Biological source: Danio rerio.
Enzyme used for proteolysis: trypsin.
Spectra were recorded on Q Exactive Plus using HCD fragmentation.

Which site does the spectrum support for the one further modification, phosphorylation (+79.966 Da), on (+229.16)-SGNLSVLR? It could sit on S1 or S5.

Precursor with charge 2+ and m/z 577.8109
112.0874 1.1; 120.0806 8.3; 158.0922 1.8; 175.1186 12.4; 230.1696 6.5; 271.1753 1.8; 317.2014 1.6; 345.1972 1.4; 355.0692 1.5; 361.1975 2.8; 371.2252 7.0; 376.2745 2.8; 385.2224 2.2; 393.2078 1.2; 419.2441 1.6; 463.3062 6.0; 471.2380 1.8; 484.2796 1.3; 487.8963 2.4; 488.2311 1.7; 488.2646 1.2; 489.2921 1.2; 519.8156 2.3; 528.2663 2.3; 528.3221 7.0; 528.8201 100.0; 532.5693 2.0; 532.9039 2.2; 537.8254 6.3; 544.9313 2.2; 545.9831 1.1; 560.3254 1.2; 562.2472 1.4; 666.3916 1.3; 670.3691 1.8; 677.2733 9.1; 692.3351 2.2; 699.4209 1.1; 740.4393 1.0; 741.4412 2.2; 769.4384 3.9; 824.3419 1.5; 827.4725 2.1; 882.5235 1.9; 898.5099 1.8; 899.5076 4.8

S5 is the site: (+229.16)-SGNLS(+79.97)VLR. Localization to S5 is in line with b1 at 317.2014 and b3 at 488.2646; localization to S1 is not.

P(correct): 99%
Interpreted peaks: 112.0874 imm. R-17, 158.0922 y1-17, 175.1186 y1, 230.1696 tag ion, 271.1753 y2-17, 317.2014 b1, 471.2380 b3-17, 488.2646 b3, 528.8201 parent-98^2, 670.3691 b5-98, 740.4393 y7-98, 769.4384 b6-98, 882.5235 b7-98